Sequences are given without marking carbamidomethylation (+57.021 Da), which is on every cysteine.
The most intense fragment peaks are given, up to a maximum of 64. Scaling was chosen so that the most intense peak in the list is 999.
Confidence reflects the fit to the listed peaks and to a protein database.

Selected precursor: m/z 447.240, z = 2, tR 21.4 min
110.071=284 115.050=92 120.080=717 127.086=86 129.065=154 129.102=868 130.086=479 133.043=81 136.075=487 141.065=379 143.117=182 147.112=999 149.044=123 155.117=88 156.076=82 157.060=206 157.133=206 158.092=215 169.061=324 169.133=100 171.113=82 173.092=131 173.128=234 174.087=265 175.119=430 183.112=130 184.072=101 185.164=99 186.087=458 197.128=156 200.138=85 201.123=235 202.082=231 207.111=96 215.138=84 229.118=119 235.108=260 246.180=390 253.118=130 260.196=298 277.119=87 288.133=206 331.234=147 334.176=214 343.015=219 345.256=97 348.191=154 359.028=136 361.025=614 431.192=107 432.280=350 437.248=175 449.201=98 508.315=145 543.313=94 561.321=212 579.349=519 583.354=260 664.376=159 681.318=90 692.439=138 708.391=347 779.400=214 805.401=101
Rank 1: ANFETAIK (99%)
PTMs: none | Molecular formula: C40H64N10O13 | Calculated mass: 892.4654 Da | Bonds covered: 6 of 7 | Observed mass: 892.465 Da
Peak labels:
110.071=284 [?] 115.050=92 [?] 120.080=717 [immonium F] 127.086=86 [?] 129.065=154 [?] 129.102=868 [y1-H2O] 130.086=479 [y1-NH3] 133.043=81 [?] 136.075=487 [?] 141.065=379 [?] 143.117=182 [?] 147.112=999 [y1] 149.044=123 [?] 155.117=88 [?] 156.076=82 [?] 157.060=206 [?] 157.133=206 [?] 158.092=215 [a2] 169.061=324 [b2-NH3] 169.133=100 [?] 171.113=82 [?] 173.092=131 [?] 173.128=234 [?] 174.087=265 [?] 175.119=430 [?] 183.112=130 [?] 184.072=101 [?] 185.164=99 [?] 186.087=458 [b2] 197.128=156 [?] 200.138=85 [?] 201.123=235 [?] 202.082=231 [?] 207.111=96 [?] 215.138=84 [?] 229.118=119 [?] 235.108=260 [?] 246.180=390 [?] 253.118=130 [?] 260.196=298 [y2] 277.119=87 [?] 288.133=206 [?] 331.234=147 [y3] 334.176=214 [?] 343.015=219 [?] 345.256=97 [?] 348.191=154 [?] 359.028=136 [?] 361.025=614 [?] 431.192=107 [?] 432.280=350 [y4] 437.248=175 [?] 449.201=98 [internal FETA] 508.315=145 [?] 543.313=94 [y5-H2O] 561.321=212 [y5] 579.349=519 [?] 583.354=260 [?] 664.376=159 [?] 681.318=90 [?] 692.439=138 [?] 708.391=347 [y6] 779.400=214 [?] 805.401=101 [y7-NH3]

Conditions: Sample conditions: organism: human gut metagenome; material: feces (ex vivo cultured gut microbiota). Enzyme used for proteolysis: trypsin. Instrument: Orbitrap Exploris 480, HCD.